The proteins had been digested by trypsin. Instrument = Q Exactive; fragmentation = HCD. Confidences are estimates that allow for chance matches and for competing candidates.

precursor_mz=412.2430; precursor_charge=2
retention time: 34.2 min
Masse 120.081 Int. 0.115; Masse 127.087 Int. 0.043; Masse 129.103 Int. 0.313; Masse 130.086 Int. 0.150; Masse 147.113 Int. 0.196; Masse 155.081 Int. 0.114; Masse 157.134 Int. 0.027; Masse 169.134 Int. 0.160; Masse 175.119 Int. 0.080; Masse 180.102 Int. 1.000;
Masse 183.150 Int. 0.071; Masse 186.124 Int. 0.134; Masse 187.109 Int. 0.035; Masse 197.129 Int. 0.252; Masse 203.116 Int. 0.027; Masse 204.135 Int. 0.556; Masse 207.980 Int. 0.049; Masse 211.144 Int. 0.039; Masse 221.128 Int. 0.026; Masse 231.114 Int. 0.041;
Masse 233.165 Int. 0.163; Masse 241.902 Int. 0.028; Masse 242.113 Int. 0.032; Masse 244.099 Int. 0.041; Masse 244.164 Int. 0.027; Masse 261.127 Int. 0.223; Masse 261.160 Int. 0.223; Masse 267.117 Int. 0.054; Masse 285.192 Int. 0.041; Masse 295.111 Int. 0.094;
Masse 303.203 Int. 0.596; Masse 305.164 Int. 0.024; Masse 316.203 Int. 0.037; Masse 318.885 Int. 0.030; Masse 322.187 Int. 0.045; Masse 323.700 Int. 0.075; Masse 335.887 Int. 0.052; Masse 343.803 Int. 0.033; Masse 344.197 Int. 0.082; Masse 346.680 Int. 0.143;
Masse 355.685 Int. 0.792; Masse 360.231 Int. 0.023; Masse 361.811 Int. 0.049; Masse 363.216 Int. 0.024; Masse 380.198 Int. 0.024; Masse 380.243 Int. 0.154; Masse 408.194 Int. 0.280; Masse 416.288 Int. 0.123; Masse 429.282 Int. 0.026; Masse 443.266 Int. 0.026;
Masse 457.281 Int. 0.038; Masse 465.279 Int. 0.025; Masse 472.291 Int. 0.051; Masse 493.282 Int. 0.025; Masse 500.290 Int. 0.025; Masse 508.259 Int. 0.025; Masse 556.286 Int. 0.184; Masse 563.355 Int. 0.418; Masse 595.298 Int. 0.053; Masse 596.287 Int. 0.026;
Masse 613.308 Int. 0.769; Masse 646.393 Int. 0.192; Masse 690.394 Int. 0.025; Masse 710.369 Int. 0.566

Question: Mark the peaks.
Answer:
y1	147.113
y2	204.135
y3	303.203
y4	416.288
y5	563.355
b2	261.127
b3	408.194
y1-H2O	129.103
y1-NH3	130.086
y2-H2O	186.124
y2-NH3	187.109
y3-H2O	285.192
y6-CH4SO	646.393
b2-CH4SO	197.129
b3-CH4SO	344.197
b4-CH4SO	457.281
a3	380.198
precursor-CH4SO++	380.243
int. FIV	360.231
immonium F	120.081

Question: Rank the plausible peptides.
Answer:
  LM[+15.9949]FIVGK (0.99)

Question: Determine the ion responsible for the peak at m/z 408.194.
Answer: You are looking at b3 at m/z 408.194, which corresponds to the first 3 residues (LMF), charge 1+.

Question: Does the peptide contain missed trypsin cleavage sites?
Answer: Zero.

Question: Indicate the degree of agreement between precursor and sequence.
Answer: From the calculated m/z, 412.2410, an error of +5.0 ppm follows.

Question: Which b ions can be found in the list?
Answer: b2 and b3.